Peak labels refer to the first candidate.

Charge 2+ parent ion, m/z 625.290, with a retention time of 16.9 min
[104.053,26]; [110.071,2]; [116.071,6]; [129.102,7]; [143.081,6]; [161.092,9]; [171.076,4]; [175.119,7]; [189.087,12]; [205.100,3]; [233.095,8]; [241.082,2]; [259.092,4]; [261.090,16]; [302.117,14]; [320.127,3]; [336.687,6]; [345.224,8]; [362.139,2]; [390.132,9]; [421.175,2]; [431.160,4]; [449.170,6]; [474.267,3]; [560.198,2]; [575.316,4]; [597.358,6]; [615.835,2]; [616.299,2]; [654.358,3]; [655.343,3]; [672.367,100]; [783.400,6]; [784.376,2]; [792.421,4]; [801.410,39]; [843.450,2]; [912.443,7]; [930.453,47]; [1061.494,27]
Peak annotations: 175.12 y1; 345.22 y3; 474.27 y4; 575.32 y5; 672.37 y6; 336.69 y6^2; 801.41 y7; 930.45 y8; 1061.49 y9; 189.09 b2; 320.13 b3; 449.17 b4; 654.36 y6-H2O; 655.34 y6-NH3; 783.40 y7-H2O; 784.38 y7-NH3; 912.44 y8-H2O; 171.08 b2-H2O; 302.12 b3-H2O; 431.16 b4-H2O; 560.20 b5-H2O; 161.09 a2; 421.18 a4; 205.10 int. TM-CO; 233.10 int. TM; 241.08 int. EE-H2O; 259.09 int. EE; 261.09 int. ME; 362.14 int. TME; 390.13 int. MEE; 104.05 imm(M)
Top hit: STMEEPTEGLR
Confidence in the match: 99%
Modifications: none; Molecular formula: C50H84N14O21S; Protein match: Uncharacterized protein (Amuc_1704, B2UMG6); Protein positions: 103-113; Stretches of unproven order: S1-T2, G9-L10

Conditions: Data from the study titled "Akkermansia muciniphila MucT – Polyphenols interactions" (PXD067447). The sample material stems from Akkermansia muciniphila ATCC BAA-835. Conditions of this sample: strain: MucT (ATCC BAA-835); material: cells; medium: basal medium; treatment: vehicle control; time: 21 h. Digestion protease: trypsin. The measurements used Orbitrap Exploris 480 as the mass spectrometer and HCD for fragmentation.